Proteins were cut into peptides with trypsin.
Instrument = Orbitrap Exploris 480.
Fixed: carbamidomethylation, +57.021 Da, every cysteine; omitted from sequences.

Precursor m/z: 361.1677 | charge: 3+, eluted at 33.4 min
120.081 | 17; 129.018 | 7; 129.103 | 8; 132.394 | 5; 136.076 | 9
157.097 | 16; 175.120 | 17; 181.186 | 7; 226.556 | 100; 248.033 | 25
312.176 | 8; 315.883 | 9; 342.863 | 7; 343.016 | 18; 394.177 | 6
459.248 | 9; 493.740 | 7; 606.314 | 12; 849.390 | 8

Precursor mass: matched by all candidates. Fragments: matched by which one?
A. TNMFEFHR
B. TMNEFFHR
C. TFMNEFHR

TMNEFFHR, option B. Matched b and y ion counts: 3 for A, 5 for B and 3 for C.

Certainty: confident
Assignments: 120.081 -> imm. F; 175.120 -> y_1; 606.314 -> y_4; 459.248 -> y_3; 312.176 -> y_2; 849.390 -> y_6